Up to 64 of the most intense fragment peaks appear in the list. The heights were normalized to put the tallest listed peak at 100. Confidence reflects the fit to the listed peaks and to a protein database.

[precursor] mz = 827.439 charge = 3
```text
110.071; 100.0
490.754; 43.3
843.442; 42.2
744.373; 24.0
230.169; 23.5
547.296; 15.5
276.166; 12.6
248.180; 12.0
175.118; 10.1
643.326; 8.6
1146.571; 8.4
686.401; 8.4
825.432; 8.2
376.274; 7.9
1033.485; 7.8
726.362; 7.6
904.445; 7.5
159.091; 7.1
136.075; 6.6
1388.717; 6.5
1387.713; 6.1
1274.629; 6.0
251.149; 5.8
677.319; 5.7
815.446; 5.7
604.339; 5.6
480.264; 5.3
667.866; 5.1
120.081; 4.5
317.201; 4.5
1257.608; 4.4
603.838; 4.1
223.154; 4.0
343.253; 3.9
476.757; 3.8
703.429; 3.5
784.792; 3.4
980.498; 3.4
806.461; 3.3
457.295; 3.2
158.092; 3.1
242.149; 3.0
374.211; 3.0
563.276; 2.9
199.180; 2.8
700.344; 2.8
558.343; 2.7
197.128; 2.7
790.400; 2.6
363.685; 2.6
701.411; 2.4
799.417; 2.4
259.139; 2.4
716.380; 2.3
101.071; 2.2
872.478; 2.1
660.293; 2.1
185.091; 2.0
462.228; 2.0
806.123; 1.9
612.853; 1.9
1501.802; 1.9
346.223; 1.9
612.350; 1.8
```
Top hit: (+229.16)-SYYTVHLLQLENINTGETR
Confidence: 99%
Intensity explained: 81% | Species: Mus musculus | Residues the ladder does not order: G16-E17
Fragment ions: y1 175.118 | y2 276.166 | y4 462.228 | y5 563.276 | y6 677.319 | y7 790.400 | y8 904.445 | y9 1033.485 | y10 1146.571 | y11 1274.629 | y12 1387.713 | b1 317.201 | b2 480.264 | b3 643.326 | b4 744.373 | b5 843.442 | b6 980.498 | b6++ 490.754 | b7++ 547.296 | b8++ 603.838 | b9++ 667.866 | y1-NH3 158.092 | y2-NH3 259.139 | y6-NH3 660.293 | y11-NH3 1257.608 | b4-H2O 726.362 | b5-H2O 825.432 | a4 716.380 | a5 815.446 | int(HL-CO) 223.154 | int(LQ) 242.149 | int(HL) 251.149 | Imm-Q 101.071 | Imm-H 110.071 | Imm-Y 136.075 | tag ion 230.169 | b8++ M+1 604.339 | y12 M+1 1388.717

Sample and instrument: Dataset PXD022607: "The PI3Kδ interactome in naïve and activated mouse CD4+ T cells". The biological material was derived from Mus musculus. Sample details: material: CD4+ T cell blasts; extract: streptavidin affinity purification; mixed: p110δ-AviTag vs control pull-down, unstimulated vs TCR-stimulated. The digesting enzyme was trypsin. Instrument: Q Exactive Plus; fragmentation: HCD.